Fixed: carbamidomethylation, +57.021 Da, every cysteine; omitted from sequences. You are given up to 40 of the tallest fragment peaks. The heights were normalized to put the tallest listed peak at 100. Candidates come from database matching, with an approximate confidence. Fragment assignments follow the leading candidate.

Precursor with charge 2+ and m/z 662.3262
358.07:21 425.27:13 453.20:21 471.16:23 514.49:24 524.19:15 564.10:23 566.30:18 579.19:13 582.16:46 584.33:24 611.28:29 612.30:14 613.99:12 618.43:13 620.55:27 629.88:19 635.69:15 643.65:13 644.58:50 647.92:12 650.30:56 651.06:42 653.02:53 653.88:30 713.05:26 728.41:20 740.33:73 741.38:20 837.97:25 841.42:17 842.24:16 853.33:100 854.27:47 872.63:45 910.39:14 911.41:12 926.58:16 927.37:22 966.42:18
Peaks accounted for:
524.19  y4+
611.28  y5+
740.33  y6+
853.33  y7+
966.42  y8+
358.07  b3+
471.16  b4+
584.33  b5+
453.20  b4-H2O+
566.30  b5-H2O+
653.02  prec-H2O++
612.30  y5+ isotope
741.38  y6+ isotope
854.27  y7+ isotope
Assignment: EDLIIESYDAR - 0.99
Calculated monoisotopic mass: 1322.6354 Da
Mass error: +1.8 ppm
Share of listed intensity explained: 43%
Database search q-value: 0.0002

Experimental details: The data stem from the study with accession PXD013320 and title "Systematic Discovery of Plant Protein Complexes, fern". Organism: Ceratopteris richardii. Digestion was done with trypsin. Spectrometer: Orbitrap Fusion. Fragment masses are of low resolution, good to about 0.5 m/z.